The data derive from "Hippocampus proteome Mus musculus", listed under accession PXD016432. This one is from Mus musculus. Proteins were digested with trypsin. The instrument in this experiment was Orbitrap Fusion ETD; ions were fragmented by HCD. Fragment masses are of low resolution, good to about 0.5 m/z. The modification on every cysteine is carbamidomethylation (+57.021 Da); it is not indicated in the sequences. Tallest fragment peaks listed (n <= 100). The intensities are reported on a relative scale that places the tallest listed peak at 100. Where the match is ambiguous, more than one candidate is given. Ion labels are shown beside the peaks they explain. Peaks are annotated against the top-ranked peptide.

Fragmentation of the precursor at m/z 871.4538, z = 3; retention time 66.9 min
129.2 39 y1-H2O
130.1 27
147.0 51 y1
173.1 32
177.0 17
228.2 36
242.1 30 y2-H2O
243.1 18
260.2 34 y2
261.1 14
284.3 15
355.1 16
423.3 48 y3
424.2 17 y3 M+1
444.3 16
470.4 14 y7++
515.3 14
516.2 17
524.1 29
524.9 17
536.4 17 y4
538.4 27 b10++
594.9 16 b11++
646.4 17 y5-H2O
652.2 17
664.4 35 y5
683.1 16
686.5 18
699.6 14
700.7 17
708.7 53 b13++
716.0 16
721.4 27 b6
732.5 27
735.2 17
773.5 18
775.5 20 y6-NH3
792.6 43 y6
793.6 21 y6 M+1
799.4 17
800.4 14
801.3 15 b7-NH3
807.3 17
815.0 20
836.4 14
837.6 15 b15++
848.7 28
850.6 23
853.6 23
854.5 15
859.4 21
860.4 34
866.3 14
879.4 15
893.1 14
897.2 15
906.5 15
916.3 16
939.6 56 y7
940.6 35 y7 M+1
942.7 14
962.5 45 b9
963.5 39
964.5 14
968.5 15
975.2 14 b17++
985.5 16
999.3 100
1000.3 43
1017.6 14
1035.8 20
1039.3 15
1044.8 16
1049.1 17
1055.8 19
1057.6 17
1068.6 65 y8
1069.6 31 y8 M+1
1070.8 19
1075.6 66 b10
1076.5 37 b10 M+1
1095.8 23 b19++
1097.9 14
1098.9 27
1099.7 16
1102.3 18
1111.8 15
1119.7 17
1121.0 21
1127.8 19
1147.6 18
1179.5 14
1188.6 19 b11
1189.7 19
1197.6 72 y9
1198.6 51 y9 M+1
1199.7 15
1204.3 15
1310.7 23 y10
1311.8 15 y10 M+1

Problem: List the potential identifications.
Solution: GFLKDCPSGILNLEEFQQLYIK, probability 99%